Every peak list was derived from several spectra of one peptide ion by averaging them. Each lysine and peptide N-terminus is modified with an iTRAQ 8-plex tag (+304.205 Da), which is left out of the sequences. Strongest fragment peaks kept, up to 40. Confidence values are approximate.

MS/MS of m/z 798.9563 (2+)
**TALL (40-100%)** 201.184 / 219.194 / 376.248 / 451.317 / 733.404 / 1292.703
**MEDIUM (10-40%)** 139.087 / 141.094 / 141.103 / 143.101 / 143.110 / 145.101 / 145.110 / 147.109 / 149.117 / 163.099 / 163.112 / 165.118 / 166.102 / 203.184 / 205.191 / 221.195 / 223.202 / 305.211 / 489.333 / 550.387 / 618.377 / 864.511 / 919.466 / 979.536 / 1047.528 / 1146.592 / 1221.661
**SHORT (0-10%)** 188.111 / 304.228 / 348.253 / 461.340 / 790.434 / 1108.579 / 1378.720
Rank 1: ALEN[Deamidated]GEQVK
Match confidence: 99%
Elemental formula: C55[13C]14H117N17[15N]2O23 | Backbone bonds with an ion: 7 of 8 | Protein match: Integration host factor subunit alpha (ihfA, P0A6X7) | Residues: 37-45 | Order taken from the database: G5-E6
Peak annotations: [(451.317, "y1"), (550.387, "y2"), (864.511, "y5"), (979.536, "y6"), (1108.579, "y7"), (1221.661, "y8"), (376.248, "b1"), (489.333, "b2"), (618.377, "b3"), (733.404, "b4"), (919.466, "b6"), (1047.528, "b7"), (1146.592, "b8"), (348.253, "a1"), (461.340, "a2"), (305.211, "intact tag")]

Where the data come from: Taxonomy: Escherichia coli. The peptide ions were fragmented by HCD.